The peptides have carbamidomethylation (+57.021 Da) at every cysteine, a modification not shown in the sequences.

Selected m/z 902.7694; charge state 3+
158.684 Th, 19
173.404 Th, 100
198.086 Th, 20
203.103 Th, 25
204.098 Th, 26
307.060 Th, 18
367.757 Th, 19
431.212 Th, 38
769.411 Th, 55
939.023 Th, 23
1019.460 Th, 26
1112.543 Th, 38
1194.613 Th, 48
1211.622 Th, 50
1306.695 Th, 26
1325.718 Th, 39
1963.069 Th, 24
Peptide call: TTIDPQIIDDVIFGCVSQVGEQSAN, probable, 90%
Modified residues: only the fixed ones; Formula: C115H184N30O43S; Error: +0.3 ppm; Intensity explained: 43%; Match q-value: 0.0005; Protein match: Beta-ketoadipyl-CoA thiolase (pcaF1, A0A0D8FWB8); Peptide ends: one end was not made by the enzyme; Residues the ladder does not order: I3-D4, P5-I7, I8-D10, I12-S23, A24-N25
Fragment annotation:
- b2, 203.103
- y2, 204.098
- b4, 431.212
- b7, 769.411
- b10, 1112.543
- b11, 1211.622
- b12-18, 1306.695

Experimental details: The material is from Ferrimicrobium acidiphilum DSM 19497. Sample details: strain: DSM 19497; material: cells. The digest was prepared with trypsin. Mass spectrometer Orbitrap Fusion, fragmentation HCD.